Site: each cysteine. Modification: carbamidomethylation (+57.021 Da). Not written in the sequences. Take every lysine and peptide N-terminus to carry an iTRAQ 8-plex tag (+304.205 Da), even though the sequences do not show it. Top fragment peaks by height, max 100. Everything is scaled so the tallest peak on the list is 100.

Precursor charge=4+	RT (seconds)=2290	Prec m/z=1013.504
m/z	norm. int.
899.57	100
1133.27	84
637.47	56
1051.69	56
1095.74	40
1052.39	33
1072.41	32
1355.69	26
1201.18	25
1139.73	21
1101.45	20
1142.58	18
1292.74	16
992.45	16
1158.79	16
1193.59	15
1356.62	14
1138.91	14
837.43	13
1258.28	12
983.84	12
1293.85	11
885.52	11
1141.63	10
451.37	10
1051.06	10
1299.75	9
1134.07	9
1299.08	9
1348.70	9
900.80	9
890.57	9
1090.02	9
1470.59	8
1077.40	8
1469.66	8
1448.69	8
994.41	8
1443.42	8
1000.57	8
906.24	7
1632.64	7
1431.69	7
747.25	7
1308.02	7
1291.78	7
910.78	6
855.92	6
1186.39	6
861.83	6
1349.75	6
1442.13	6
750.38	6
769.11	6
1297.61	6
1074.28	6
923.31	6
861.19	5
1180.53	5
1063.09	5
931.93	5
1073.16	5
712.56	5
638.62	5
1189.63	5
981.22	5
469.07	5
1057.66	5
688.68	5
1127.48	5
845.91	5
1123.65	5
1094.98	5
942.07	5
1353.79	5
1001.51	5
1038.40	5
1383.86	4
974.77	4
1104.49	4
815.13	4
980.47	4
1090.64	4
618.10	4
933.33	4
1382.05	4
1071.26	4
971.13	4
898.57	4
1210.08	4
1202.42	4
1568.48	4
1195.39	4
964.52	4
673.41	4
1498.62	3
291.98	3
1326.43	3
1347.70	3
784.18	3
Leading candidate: YSNDDTRPVALPWFWEHYNPEEYSIWK (confident, 99%)
Modified residues: only the fixed ones
Bond coverage: 13 of 26
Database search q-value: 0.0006
From protein: Elongation factor 1-gamma 2 (TEF4, P36008)
Protein positions: 272-298
Protein's organism: Saccharomyces cerevisiae
Neutral mass: 4049.987 Da
Labelled peaks:
mz,ion
899.57,b5 or b19^3+
637.47,y2
1051.69,y22^3+
1072.41,b23^3+
1355.69,y8
1101.45,b24^3+
1356.62,y8 isotope
1138.91,b25^3+
837.43,y4
1258.28,y16^2+
983.84,b14^2+
885.52,y11^2+
1141.63,b16^2+
451.37,y1
1348.70,b19^2+
1090.02,y23^3+
1470.59,y9 isotope
1077.40,b15^2+
1469.66,y9
1448.69,y20^2+
1291.78,b18^2+
750.38,y3
638.62,y2 isotope

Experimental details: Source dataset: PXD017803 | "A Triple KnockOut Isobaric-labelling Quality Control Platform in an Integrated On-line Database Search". Taxon: Saccharomyces cerevisiae. Protease: trypsin. Fragmentation technique: CID. Fragments were measured at unit resolution, so match them within 0.5 m/z.